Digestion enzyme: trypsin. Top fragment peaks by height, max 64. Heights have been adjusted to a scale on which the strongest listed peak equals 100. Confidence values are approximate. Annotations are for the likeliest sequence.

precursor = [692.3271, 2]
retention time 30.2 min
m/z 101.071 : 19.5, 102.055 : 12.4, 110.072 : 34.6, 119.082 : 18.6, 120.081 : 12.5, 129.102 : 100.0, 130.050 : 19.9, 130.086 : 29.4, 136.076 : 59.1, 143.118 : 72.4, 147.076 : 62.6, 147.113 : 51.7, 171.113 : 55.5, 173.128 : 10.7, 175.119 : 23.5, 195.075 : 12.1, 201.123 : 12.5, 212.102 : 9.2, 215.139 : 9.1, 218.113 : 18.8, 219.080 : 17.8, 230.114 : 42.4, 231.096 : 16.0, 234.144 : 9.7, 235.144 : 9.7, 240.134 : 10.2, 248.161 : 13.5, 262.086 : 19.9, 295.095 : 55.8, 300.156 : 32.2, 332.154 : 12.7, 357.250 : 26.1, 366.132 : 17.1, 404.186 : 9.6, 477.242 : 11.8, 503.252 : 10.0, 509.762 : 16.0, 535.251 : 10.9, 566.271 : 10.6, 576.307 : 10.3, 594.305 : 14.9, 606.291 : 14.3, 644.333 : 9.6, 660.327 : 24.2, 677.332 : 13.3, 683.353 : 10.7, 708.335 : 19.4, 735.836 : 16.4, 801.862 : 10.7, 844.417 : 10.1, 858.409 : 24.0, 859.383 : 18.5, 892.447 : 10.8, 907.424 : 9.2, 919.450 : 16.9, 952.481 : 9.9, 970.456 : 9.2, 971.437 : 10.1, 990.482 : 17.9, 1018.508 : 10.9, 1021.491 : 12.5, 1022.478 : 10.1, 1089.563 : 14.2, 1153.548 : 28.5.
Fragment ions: 295.095 = y2 +M[Oxidation]E | 366.132 = y3 +A | 171.113 = b2 +AV | 300.156 = b3 +E | 1018.508 = b10 | 509.762 = b10^2+ | 1089.563 = b11 +A | 130.050 = y1-H2O | 231.096 = y2-CH4SO | 143.118 = a2 | 660.327 = prec-CH4SO^2+ | 102.055 = immonium E | 136.076 = immonium Y
Candidate: AVEIKDGAYAAM[Oxidation]E, probability 90%
Mods: oxidation on M12
Formula: C59H94N14O22S
Backbone bonds with an ion: 4 of 12
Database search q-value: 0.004
Residues the ladder does not order: A1-V2, I4-A10, M12-E13